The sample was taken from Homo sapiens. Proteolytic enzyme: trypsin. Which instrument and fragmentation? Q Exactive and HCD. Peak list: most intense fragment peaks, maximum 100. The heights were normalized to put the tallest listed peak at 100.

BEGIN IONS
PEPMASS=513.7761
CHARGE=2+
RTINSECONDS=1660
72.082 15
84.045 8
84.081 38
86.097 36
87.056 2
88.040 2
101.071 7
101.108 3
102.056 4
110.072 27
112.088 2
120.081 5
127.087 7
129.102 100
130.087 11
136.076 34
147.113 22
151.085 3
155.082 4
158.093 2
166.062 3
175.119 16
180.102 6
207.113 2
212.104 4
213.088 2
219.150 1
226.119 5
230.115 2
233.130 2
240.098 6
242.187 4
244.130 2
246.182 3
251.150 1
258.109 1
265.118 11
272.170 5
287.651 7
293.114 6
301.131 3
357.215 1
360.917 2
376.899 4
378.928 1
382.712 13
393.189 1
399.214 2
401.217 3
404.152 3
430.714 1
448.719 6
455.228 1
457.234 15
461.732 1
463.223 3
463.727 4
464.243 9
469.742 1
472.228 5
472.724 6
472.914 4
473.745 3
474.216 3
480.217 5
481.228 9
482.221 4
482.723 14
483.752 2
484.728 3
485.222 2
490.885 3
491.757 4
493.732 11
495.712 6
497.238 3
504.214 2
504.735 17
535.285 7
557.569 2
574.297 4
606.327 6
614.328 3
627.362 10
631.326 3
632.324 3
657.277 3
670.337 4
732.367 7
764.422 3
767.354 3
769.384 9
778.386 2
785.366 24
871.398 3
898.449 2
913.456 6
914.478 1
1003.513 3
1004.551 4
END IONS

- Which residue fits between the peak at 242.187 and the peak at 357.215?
  Delta = 115.028; match: aspartate (D) (residue mass 115.027).

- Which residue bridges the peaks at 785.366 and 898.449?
  Delta = 113.083; match: leucine or isoleucine (L/I) (residue mass 113.084).

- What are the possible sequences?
    KLDDHRSR	fairly high, 90%

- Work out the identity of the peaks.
  84.081 = immonium K-NH3, 86.097 = immonium L/I, 88.040 = immonium D, 101.108 = a1, 110.072 = immonium H, 112.088 = immonium R-NH3, 158.093 = y1-NH3, 175.119 = y1, 242.187 = b2, 357.215 = b3, 393.189 = y6 2+, 670.337 = y5, 767.354 = y6-H2O, 785.366 = y6, 898.449 = y7

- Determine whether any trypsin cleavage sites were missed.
  2 (after K1 and R6).